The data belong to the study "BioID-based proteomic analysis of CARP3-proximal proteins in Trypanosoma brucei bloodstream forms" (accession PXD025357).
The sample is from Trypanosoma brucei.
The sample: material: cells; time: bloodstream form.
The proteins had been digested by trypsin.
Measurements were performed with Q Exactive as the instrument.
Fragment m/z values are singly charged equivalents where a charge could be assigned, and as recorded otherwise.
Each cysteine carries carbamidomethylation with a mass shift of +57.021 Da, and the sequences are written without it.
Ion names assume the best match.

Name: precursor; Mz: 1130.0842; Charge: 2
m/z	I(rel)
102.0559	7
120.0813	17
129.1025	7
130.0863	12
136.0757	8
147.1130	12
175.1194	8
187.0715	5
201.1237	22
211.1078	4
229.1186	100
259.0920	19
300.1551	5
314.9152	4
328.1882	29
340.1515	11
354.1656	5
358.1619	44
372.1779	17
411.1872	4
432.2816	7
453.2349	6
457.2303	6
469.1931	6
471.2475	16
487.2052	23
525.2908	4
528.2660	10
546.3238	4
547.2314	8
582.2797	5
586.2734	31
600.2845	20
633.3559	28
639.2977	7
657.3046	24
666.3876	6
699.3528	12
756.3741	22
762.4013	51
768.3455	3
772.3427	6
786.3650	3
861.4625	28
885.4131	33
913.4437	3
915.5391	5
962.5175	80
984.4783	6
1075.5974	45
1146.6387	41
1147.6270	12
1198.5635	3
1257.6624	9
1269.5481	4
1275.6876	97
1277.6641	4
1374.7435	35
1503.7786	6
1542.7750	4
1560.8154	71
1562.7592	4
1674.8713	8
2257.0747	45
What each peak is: 147.1130 y1, 432.2816 y4, 546.3238 y5, 633.3559 y6, 762.4013 y7, 861.4625 y8, 962.5175 y9, 1075.5974 y10, 1146.6387 y11, 1275.6876 y12, 1374.7435 y13, 1503.7786 y14, 1560.8154 y15, 229.1186 b2, 328.1882 b3, 457.2303 b4, 586.2734 b5, 699.3528 b6, 756.3741 b7, 885.4131 b8, 984.4783 b9, 129.1025 y1-H2O, 130.0863 y1-NH3, 1257.6624 y12-H2O, 1542.7750 y15-H2O, 211.1078 b2-H2O, 201.1237 a2, 187.0715 internal GE, 259.0920 internal EE, 300.1551 internal ELG, 340.1515 internal EVE-H2O, 354.1656 internal EEL-H2O, 358.1619 internal EVE, 372.1779 internal EEL, 471.2475 internal VEEL, 487.2052 internal EVEE, 102.0559 imm E
Putative IDs:
1. VEVEELGEVEALTVESNTAIK - 0.99
PTMs: none; Formula: C97H163N23O38; Calculated monoisotopic mass: 2258.1529 Da; Bonds covered: 17 of 20; Organism: Trypanosoma brucei